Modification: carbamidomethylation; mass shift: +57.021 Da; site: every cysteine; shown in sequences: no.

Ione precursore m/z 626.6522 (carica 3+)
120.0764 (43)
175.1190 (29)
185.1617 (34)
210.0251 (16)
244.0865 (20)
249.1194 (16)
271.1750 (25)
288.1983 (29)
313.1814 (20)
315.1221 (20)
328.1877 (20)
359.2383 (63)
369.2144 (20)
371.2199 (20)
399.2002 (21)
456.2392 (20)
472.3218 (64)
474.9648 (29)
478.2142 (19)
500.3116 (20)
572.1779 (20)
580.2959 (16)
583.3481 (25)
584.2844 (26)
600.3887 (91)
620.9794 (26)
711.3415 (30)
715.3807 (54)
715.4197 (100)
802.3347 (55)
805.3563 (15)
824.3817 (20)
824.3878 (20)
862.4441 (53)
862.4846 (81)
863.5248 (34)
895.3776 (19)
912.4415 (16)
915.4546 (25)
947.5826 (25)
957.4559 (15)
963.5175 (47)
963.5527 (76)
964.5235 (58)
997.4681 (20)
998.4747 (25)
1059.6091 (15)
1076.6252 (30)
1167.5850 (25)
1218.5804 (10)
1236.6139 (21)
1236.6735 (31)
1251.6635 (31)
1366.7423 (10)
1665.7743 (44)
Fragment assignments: y6+ (715.4197); y5+ (600.3887); y7+ (862.4846); y4+ (472.3218); y3+ (359.2383); b8+ (802.3347); y8+ (963.5175); y15+ (1665.7743); a2+ (185.1617); y9+ (1076.6252); y1+ (175.1190); y2+ (288.1983); p-NH3+++ (620.9794); y5-NH3+ (583.3481); y2-NH3+ (271.1750); b10-H2O+ (998.4747); y10+ (1236.6139); b5+ (456.2392); b3+ (328.1877); y15-H2O++ (824.3878)
Ranking:
  IVDAGGECLTFDQLALR, 99%
Mods: only the fixed ones
Formula: C81H132N22O27S
Error: -0.3 ppm
Backbone bonds with an ion: 13 of 16

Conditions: Proteolysis: trypsin.